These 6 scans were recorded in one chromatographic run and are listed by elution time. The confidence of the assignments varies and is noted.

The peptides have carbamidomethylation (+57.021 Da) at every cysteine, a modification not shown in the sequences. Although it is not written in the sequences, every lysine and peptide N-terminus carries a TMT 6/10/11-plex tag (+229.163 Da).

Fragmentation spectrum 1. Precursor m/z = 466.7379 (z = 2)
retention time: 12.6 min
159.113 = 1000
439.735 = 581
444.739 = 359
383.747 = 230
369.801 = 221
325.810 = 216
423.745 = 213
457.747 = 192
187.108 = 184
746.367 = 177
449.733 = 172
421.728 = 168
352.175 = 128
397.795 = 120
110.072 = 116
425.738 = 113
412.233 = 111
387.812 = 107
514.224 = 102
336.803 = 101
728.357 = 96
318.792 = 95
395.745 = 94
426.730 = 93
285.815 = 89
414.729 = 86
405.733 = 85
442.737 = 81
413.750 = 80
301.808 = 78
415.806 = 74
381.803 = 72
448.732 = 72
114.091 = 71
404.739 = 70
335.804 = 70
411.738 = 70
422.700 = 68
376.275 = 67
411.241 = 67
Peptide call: not identified

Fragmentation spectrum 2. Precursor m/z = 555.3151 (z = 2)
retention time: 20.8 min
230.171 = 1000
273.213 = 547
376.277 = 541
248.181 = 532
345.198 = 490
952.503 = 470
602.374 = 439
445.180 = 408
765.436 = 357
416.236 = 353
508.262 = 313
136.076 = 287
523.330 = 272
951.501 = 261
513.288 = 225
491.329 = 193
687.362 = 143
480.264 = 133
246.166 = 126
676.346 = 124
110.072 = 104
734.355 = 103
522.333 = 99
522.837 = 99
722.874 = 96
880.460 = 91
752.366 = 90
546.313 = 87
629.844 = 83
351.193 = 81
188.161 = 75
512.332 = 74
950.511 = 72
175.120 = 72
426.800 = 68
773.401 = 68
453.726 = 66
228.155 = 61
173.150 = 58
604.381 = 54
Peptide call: no confident match

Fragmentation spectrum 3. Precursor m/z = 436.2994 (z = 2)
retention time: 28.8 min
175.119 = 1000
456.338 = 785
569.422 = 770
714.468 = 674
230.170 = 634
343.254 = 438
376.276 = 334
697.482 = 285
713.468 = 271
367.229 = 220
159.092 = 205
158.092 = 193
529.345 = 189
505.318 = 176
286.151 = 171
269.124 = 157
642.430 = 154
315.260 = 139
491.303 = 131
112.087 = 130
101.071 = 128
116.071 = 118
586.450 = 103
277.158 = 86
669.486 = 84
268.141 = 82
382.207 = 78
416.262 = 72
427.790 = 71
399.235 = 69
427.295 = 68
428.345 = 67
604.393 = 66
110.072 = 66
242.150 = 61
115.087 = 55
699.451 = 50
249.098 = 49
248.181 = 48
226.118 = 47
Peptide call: unassigned

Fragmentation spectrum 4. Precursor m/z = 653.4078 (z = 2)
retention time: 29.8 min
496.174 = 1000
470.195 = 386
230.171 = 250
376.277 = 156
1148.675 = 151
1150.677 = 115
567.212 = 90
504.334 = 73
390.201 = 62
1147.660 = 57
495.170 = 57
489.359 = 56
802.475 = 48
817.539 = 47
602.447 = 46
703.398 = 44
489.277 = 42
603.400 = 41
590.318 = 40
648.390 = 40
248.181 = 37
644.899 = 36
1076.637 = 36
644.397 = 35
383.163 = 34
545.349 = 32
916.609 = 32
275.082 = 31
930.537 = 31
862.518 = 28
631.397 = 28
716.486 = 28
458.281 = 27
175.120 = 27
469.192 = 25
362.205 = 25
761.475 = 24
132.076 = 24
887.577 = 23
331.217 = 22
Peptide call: CVTLVQK
Confidence: probable
Peak annotations:
- tag ion, 230.171
- a1, 362.205
- y1, 376.277
- b1, 390.201
- b2, 489.277
- y2, 504.334
- b3, 590.318
- y3, 603.400
- prec-H2O^2, 644.397
- prec-NH3^2, 644.899
- b4, 703.398
- y4, 716.486
- b5, 802.475
- y5, 817.539
- y6, 916.609
- b6, 930.537

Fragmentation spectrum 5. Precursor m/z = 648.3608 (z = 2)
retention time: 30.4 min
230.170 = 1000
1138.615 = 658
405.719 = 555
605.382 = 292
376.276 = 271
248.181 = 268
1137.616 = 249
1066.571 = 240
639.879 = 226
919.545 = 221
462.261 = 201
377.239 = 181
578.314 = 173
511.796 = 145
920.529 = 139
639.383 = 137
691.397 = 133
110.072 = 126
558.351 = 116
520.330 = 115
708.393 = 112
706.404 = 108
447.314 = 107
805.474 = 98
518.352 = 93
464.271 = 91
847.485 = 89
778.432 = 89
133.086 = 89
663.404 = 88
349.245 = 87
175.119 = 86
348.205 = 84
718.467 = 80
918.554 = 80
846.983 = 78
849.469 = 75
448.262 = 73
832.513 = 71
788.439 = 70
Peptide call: unknown
Seems to contain ions of: FSNISAAK [z=2] - y1 376.276, y2 447.314, b2 464.271, y3 518.352, b3 578.314, y4 605.382, b4 691.397, y5 718.467, b5 778.432, y6 832.513, b6 849.469, y7 919.545

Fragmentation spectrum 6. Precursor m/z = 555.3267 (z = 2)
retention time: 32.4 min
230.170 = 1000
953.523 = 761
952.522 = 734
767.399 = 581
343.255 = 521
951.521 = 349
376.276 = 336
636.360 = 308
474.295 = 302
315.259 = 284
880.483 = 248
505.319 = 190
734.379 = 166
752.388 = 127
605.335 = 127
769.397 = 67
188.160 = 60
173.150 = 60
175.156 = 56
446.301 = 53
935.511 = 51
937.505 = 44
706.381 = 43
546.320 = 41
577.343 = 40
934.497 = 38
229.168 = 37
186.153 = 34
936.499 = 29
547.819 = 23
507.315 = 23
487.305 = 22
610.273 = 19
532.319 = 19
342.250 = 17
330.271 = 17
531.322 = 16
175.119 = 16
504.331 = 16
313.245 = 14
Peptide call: no reliable match

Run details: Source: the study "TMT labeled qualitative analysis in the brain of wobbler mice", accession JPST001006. Sampled organism(s): Mus musculus. Recorded for this sample: material: brain; tmt mix: wobbler and wild type; fraction: 5. Digestion: trypsin. The measurements were made on Q Exactive.